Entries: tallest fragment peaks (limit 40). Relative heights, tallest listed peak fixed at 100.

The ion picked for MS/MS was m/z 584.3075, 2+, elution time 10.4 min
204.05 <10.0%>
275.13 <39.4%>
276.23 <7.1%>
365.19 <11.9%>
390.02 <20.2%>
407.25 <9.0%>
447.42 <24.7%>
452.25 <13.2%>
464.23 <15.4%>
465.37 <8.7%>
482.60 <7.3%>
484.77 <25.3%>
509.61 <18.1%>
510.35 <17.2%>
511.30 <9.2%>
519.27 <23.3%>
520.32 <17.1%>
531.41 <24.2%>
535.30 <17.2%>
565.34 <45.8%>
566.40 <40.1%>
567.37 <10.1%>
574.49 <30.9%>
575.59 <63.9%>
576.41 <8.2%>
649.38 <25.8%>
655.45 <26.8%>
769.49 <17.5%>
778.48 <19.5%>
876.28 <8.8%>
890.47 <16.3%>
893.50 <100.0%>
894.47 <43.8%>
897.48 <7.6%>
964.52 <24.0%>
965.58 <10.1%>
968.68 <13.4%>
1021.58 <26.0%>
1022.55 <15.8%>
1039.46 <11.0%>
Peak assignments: y(2) 204.05, y(3) 275.13, y(5) 519.27, b(3) 407.25, b(4) 520.32, b(5) 649.38, b(6) 778.48, b(7) 893.50, b(7)²⁺ 447.42, b(8) 964.52, b(8)²⁺ 482.60, b(9) 1021.58, prec-H2O²⁺ 575.59, b(7) iso1 894.47, b(8) iso1 965.58, b(9) iso1 1022.55
Candidate: RLHLEEDAGK
Reliability: very high
Formula: C49H82N16O17; Monoisotopic mass: 1166.6044 Da; Bonds covered: 7 of 9; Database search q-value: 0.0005; From protein: Aspartyl/glutamyl-tRNA(Asn/Gln) amidotransferase subunit B (gatB, O30509); Protein's organism: Bacillus subtilis; Observed mass: 1166.600 Da

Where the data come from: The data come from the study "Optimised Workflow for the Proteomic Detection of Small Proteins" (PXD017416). The origin of the sample is Bacillus subtilis subsp. subtilis str. 168. Cleavage enzyme: trypsin. Peptide fragmentation: CID. Low-resolution MS/MS; allow 0.5 m/z on fragment masses.